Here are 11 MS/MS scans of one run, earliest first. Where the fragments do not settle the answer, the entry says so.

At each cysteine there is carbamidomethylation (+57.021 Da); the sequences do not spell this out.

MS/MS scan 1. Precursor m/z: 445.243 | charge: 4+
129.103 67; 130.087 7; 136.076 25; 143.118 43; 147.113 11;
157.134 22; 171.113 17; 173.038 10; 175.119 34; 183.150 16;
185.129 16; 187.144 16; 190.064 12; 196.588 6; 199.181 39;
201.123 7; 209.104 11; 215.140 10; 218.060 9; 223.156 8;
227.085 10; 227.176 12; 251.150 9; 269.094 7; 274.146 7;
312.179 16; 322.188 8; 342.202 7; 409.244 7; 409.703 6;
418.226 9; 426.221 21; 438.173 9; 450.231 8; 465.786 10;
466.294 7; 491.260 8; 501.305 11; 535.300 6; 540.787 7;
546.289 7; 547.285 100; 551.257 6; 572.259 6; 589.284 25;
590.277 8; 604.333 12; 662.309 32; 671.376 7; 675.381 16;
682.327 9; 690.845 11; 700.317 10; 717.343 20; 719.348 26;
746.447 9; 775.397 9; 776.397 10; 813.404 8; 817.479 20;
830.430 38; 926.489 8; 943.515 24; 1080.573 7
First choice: KVAVNDAHLLQYNHR
Estimated probability: 0.99
Calculated monoisotopic mass: 1776.9383 Da | Matched intensity: 29% | Bond coverage: 9 of 14 | From protein: Galectin-3 (LGALS3, P17931) | Precursor neutral mass: 1776.943 Da
Marked peaks: Y immonium (136.08) | y1 (175.12) | y2 (312.18) | internal-AHL (322.19) | b8^2+ (418.23) | y3 (426.22) | internal-NDAH (438.17) | y8^2+ (540.79) | y4-17 (572.26) | y4 (589.28) | y11-17^2+ (682.33) | y11^2+ (690.85) | y5-17 (700.32) | y5 (717.34) | y6-17 (813.40) | y6 (830.43) | y7-17 (926.49) | y7 (943.52) | y8 (1080.57)

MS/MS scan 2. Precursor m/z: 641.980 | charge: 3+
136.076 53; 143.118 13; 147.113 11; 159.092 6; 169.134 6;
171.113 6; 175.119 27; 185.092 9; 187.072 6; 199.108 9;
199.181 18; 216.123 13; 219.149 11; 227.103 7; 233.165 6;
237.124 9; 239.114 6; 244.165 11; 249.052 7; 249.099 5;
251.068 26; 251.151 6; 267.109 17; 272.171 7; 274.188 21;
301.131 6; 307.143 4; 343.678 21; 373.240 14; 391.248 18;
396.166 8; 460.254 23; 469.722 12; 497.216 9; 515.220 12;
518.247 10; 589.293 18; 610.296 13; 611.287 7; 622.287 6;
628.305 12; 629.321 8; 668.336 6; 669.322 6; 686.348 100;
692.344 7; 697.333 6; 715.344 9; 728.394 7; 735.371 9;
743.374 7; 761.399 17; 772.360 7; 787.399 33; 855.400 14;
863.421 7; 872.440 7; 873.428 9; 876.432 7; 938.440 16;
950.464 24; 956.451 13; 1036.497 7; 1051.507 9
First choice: HEFTISGTTYTPEGEVR
Estimated probability: 0.90
Calculated monoisotopic mass: 1922.9010 Da | Matched intensity: 59% | Bond coverage: 13 of 16 | From protein: Sarcoplasmic/endoplasmic reticulum calcium ATPase 3 (ATP2A3, Q93084) | Precursor neutral mass: 1922.918 Da
Marked peaks: Y immonium (136.08) | internal-TP-28 (171.11) | y1 (175.12) | internal-EG (187.07) | internal-TP (199.11) | internal-PE (227.10) | a2 (239.11) | b2-18 (249.10) | b2 (267.11) | y2 (274.19) | y6^2+ (343.68) | b3-18 (396.17) | y4 (460.25) | b4-18 (497.22) | b4 (515.22) | y5 (589.29) | b5-18 (610.30) | b5 (628.31) | y6-18 (668.34) | y6-17 (669.32) | y6 (686.35) | b6-18 (697.33) | b6 (715.34) | b7 (772.36) | y7 (787.40) | b8-18 (855.40) | y8 (950.46) | b9-18 (956.45) | y9 (1051.51)

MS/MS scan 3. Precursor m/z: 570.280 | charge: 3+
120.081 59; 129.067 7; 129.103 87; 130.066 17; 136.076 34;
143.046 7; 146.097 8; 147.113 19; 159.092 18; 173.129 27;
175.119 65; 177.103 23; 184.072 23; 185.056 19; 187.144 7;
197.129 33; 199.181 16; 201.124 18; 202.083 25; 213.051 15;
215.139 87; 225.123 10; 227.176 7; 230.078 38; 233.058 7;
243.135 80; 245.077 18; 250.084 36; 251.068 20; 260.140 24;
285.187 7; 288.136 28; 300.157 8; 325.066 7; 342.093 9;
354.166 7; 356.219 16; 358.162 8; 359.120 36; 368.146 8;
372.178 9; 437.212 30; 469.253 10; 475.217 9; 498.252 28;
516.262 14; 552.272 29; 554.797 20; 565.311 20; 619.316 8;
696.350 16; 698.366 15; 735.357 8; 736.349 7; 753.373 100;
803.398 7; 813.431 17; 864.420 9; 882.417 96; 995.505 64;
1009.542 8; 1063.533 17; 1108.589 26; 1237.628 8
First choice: NDELEIIEGMKFDR
Estimated probability: 0.99
Calculated monoisotopic mass: 1707.8138 Da | Matched intensity: 60% | Bond coverage: 11 of 13 | From protein: 60 kDa heat shock protein, mitochondrial (HSPD1, P10809) | Precursor neutral mass: 1707.818 Da
Marked peaks: F immonium (120.08) | y1 (175.12) | internal-II-28 (199.18) | a2 (202.08) | b2-17 (213.05) | internal-EL-28 (215.14) | internal-EL-18 (225.12) | internal-II (227.18) | b2 (230.08) | internal-EL (243.14) | internal-DE (245.08) | internal-IEG (300.16) | b3-17 (342.09) | internal-ELE-18 (354.17) | internal-LEI (356.22) | internal-DEL (358.16) | b3 (359.12) | internal-ELE (372.18) | y3 (437.21) | y8^2+ (498.25) | y9^2+ (554.80) | y4 (565.31) | y10^2+ (619.32) | y5 (696.35) | y6-18 (735.36) | y6-17 (736.35) | y6 (753.37) | y7 (882.42) | y8 (995.51) | y9 (1108.59) | y10 (1237.63)

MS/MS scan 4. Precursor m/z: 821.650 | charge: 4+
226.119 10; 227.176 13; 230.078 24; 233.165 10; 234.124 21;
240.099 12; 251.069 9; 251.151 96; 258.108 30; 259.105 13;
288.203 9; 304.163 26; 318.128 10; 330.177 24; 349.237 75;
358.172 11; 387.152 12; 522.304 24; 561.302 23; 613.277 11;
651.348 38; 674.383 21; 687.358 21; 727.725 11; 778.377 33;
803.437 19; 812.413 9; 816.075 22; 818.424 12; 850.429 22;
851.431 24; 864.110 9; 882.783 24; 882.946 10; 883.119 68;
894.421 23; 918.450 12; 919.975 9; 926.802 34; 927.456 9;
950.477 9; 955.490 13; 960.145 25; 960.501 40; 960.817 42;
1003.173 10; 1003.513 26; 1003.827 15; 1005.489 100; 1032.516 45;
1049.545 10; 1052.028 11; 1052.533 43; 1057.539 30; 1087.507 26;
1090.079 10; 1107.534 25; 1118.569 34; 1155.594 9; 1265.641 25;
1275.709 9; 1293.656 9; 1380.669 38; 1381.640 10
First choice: STSETMGHSADRLAAAFAVSRLEQDEYALR via the M+1 peak
Estimated probability: 0.90
Calculated monoisotopic mass: 3281.5735 Da | Matched intensity: 24% | Bond coverage: 10 of 29 | From protein: Trifunctional enzyme subunit beta, mitochondrial (HADHB, P55084) | Precursor neutral mass: 3282.571 Da (M+1 peak)
Marked peaks: b3-18 (258.11) | y2 (288.20) | internal-TSE (318.13) | b4-18 (387.15) | y4 (522.30) | y5 (651.35) | y24^3+ (882.78) | y24^3+ isotope (883.12) | y7 (894.42) | y16^2+ (919.98) | y17^2+ (955.49) | y26^3+ (960.15) | y27^3+ (1003.17) | y18-17^2+ (1003.51) | y19^2+ (1090.08) | y25-17^2+ (1380.67)

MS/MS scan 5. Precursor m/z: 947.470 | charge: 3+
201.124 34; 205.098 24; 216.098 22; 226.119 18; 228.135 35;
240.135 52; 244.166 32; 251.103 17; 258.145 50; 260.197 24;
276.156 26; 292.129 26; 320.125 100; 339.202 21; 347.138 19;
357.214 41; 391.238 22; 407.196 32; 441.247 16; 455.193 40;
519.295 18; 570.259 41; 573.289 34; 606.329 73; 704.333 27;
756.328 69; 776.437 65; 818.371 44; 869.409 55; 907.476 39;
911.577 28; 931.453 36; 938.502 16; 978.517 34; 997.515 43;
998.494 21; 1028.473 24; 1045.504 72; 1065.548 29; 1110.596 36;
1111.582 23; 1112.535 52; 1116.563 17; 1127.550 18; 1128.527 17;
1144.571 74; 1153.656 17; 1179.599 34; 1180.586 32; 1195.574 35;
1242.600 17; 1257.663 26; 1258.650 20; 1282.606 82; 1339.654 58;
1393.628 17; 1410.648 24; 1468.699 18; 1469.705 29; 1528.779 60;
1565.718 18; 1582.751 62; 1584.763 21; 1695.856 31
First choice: KEVTDMNLNVINEGGIDKLGEYMEK via the M+1 peak
Estimated probability: 0.90
Calculated monoisotopic mass: 2838.3779 Da | Matched intensity: 54% | Bond coverage: 18 of 24 | From protein: Protein Niban 2 (NIBAN2, Q96TA1) | Precursor neutral mass: 2839.388 Da (M+1 peak)
Marked peaks: internal-VT (201.12) | internal-NL (228.14) | b2-18 (240.14) | b2 (258.15) | y2 (276.16) | b3-18 (339.20) | b3 (357.21) | y3 (407.20) | internal-NLNV (441.25) | y4 (570.26) | b5 (573.29) | b6 (704.33) | y6 (756.33) | b7 (818.37) | y7 (869.41) | b8 (931.45) | y8 (997.52) | b9-17 (1028.47) | b9 (1045.50) | y9 (1112.54) | b10-17 (1127.55) | b10 (1144.57) | b11 (1257.66) | b23^2+ (1282.61) | y12 (1339.65) | y13 (1468.70) | y13 isotope (1469.71) | y14-17 (1565.72) | y14 (1582.75) | y15 (1695.86)

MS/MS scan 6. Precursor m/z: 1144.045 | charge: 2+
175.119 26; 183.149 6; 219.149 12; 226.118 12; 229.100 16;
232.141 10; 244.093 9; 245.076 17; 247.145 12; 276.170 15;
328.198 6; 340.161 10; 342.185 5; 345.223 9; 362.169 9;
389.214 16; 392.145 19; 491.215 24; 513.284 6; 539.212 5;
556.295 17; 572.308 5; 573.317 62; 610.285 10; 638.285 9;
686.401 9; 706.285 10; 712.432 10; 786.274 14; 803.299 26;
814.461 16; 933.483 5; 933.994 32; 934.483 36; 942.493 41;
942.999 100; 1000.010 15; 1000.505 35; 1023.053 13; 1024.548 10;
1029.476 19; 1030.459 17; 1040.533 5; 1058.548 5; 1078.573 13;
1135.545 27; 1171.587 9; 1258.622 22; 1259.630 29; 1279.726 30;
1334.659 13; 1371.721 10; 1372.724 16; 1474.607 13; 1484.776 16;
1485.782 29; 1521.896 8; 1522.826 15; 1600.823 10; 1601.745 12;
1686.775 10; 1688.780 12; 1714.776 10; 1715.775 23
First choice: (ac)-MDDQRDLISNNEQLPMLGR
Estimated probability: 0.99
Calculated monoisotopic mass: 2286.0733 Da | Matched intensity: 43% | Bond coverage: 12 of 18 | From protein: HLA class II histocompatibility antigen gamma chain (CD74, P04233) | Precursor neutral mass: 2286.075 Da
Marked peaks: y1 (175.12) | y2 (232.14) | y3-17 (328.20) | internal-LPM (342.19) | y3 (345.22) | y5-17 (556.30) | y5 (573.32) | y6 (686.40) | b6-17 (786.27) | b6 (803.30) | y7 (814.46) | y16-18^2+ (933.48) | y16^2+ (942.49) | y17^2+ (1000.01) | y17^2+ isotope (1000.51) | b8 (1029.48) | y9-17 (1040.53) | p-17^2+ (1135.55) | y10 (1171.59) | y11 (1258.62) | y11 isotope (1259.63) | y12 (1371.72) | y12 isotope (1372.72) | y13 (1484.78) | a14 (1686.78) | b14 (1714.78)

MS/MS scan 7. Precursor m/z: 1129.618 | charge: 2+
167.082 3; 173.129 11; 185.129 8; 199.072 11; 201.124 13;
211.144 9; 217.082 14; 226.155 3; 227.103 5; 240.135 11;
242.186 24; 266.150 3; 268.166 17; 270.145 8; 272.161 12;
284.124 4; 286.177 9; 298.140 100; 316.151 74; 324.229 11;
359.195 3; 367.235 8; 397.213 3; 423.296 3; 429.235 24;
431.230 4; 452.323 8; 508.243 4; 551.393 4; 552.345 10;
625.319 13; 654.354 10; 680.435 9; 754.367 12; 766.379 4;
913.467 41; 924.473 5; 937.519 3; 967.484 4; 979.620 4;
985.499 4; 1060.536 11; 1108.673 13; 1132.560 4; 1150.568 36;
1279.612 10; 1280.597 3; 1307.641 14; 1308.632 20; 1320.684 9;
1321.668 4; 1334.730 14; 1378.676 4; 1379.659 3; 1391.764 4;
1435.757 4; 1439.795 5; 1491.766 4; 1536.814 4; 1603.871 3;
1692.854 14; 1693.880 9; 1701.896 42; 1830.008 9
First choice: DTVIKPLLVEPEGLEKETTF
Estimated probability: 0.99
Calculated monoisotopic mass: 2257.2093 Da | Matched intensity: 62% | Bond coverage: 12 of 19 | From protein: Alpha-2-macroglobulin (A2M, P01023) | Precursor neutral mass: 2257.221 Da
Marked peaks: internal-TV-28 (173.13) | b2-18 (199.07) | internal-TV (201.12) | internal-PL (211.14) | b2 (217.08) | internal-KP (226.16) | internal-EP (227.10) | internal-IK (242.19) | internal-PEG (284.12) | b3-18 (298.14) | b3 (316.15) | internal-PLL (324.23) | internal-KET (359.20) | internal-PLLV (423.30) | b4 (429.24) | internal-IKPL (452.32) | y5 (625.32) | y6 (754.37) | y8 (924.47) | b17-17^2+ (937.52) | b9 (979.62) | b10 (1108.67) | y10-18 (1132.56) | y10 (1150.57) | y11 (1279.61) | y12 (1378.68) | b13 (1391.76) | y13 (1491.77) | y15 (1701.90) | y16 (1830.01)

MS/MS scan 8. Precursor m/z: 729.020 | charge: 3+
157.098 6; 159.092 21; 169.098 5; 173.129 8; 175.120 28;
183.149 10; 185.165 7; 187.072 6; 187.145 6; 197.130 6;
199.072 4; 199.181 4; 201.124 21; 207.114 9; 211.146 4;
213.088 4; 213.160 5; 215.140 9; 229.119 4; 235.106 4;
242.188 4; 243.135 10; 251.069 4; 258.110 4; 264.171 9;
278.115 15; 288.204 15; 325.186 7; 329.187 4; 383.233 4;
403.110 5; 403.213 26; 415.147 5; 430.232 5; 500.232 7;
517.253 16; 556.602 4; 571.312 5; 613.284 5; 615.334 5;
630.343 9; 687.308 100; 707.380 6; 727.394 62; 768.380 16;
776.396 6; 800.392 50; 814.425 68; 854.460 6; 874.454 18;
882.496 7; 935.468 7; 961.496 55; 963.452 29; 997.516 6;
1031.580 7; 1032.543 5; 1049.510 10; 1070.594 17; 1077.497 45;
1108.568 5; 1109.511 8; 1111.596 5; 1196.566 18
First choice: RATENDIYNFFSPLNPMR
Estimated probability: 0.99
Calculated monoisotopic mass: 2184.0422 Da | Matched intensity: 64% | Bond coverage: 11 of 17 | From protein: Heterogeneous nuclear ribonucleoprotein H2 (HNRNPH2, P55795) | Precursor neutral mass: 2184.038 Da
Marked peaks: y1 (175.12) | internal-PL-28 (183.15) | internal-DI-28 (201.12) | internal-PL (211.15) | internal-DI (229.12) | internal-YN (278.12) | internal-PLN (325.19) | y3 (403.21) | y4-17 (500.23) | y4 (517.25) | y5 (630.34) | b6 (687.31) | y6 (727.39) | b7 (800.39) | y7 (814.43) | y8 (961.50) | b8 (963.45) | a9 (1049.51) | b9 (1077.50) | y9 (1108.57)

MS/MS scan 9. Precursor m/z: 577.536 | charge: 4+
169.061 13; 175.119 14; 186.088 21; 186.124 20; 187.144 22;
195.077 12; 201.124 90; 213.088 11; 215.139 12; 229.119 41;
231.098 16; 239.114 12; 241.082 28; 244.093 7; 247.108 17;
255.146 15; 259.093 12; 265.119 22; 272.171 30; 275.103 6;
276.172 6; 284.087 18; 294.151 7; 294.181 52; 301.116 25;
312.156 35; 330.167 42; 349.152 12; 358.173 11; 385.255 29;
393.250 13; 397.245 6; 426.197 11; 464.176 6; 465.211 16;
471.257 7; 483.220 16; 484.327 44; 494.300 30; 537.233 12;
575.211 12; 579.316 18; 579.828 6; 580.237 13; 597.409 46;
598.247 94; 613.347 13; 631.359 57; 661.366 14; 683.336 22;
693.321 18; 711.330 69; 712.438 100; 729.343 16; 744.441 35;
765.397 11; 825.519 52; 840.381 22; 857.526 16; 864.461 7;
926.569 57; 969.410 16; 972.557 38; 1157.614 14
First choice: EEGKGDLEEYGQDLLHTVFK
Estimated probability: 0.99
Calculated monoisotopic mass: 2306.1067 Da | Matched intensity: 40% | Bond coverage: 10 of 19 | From protein: Nicotinamide phosphoribosyltransferase (NAMPT, P43490) | Precursor neutral mass: 2306.115 Da
Marked peaks: a2 (231.10) | b2-18 (241.08) | b2 (259.09) | y2-18 (276.17) | y2 (294.18) | internal-GQD (301.12) | internal-YGQ (349.15) | internal-GKGD (358.17) | y3 (393.25) | b4-18 (426.20) | internal-YGQD (464.18) | b5-18 (483.22) | y4 (494.30) | y10^2+ (579.32) | b6-18 (598.25) | y5-18 (613.35) | y5 (631.36) | b7-18 (711.33) | b7 (729.34) | y6 (744.44) | b8-18 (840.38) | y7 (857.53) | b9-18 (969.41) | y8 (972.56)

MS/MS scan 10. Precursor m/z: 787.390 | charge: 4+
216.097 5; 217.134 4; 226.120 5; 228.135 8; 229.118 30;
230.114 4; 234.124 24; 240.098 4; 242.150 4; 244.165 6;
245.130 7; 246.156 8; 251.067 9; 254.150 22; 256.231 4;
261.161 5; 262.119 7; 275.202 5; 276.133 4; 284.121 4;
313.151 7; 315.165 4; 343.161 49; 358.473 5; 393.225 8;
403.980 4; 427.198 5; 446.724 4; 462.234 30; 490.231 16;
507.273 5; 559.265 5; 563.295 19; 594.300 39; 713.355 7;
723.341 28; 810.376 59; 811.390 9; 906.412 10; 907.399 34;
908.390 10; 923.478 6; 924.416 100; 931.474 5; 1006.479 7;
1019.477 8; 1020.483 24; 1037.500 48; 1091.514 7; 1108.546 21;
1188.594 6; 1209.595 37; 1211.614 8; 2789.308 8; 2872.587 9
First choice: LDNFPTNLHPMSQLSAAVTALNSESNFAR via the M+1 peak
Estimated probability: 0.65
Other possibilities: LDNFPTN(deam)LHPMSQLSAAVTALNSESNFAR (0.15); LDNFPTNLHPMSQ(deam)LSAAVTALNSESNFAR (0.10)
From protein: Citrate synthase, mitochondrial (CS, O75390) | Precursor neutral mass: 3145.531 Da (M+1 peak)
Marked peaks (top candidate): internal-TN (216.10) | internal-FP-28 (217.13) | internal-NL (228.14) | b2 (229.12) | internal-SAA (230.11) | internal-NF-28 (234.12) | internal-QL (242.15) | internal-FP (245.13) | y2 (246.16) | internal-NF (262.12) | internal-PTN (313.15) | a3 (315.17) | b3 (343.16) | y3 (393.23) | a4 (462.23) | b4 (490.23) | y4 (507.27) | internal-PTNLH (563.30) | y5 (594.30) | y6 (723.34) | y7 (810.38) | y8-18 (906.41) | y8-17 (907.40) | y8 (924.42) | y9-18 (1019.48) | y9-17 (1020.48) | y9 (1037.50) | y10-17 (1091.51) | y10 (1108.55) | y11 (1209.60)

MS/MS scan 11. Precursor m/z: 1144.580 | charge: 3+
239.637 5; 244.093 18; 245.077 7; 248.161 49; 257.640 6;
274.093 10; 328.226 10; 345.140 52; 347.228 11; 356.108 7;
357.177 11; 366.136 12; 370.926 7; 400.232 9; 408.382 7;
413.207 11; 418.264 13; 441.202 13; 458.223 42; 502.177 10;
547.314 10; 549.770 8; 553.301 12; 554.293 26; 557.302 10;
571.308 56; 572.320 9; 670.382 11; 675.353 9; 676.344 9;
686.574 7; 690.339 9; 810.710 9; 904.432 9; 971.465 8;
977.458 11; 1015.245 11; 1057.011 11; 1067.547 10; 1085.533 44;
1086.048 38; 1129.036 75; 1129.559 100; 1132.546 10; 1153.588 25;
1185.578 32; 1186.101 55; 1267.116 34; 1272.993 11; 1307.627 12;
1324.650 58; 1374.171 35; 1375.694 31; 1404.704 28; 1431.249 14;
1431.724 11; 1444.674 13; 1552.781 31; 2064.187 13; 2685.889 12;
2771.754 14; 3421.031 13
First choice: LITNEIVDYISGGGFSNVFPRPSYQEEAVTK via the M+1 peak
Estimated probability: 0.90
Calculated monoisotopic mass: 3429.7093 Da | Matched intensity: 51% | Bond coverage: 16 of 30 | From protein: Tripeptidyl-peptidase 1 (TPP1, O14773) | Precursor neutral mass: 3430.718 Da (M+1 peak)
Marked peaks: internal-NE (244.09) | y2 (248.16) | b3 (328.23) | internal-TNE (345.14) | y3 (347.23) | internal-NEI (357.18) | y4 (418.26) | internal-ITNE (458.22) | y5 (547.31) | b5-18 (553.30) | b5 (571.31) | y6 (676.34) | y19^2+ (1057.01) | y20^2+ (1085.53) | y21^2+ (1129.04) | y22^2+ (1185.58) | y23^2+ (1267.12) | y24^2+ (1324.65) | y25^2+ (1374.17) | b13 (1375.69) | y12 (1404.70)

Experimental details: Sample from Homo sapiens. Conditions of this sample: material: colon mucosa biopsy (sigmoid); clinical group: ulcerative colitis (non-inflamed tissue); method: nanoLC C18, Q Exactive Plus, positive DDA, label-free. Ion dissociation was performed by HCD.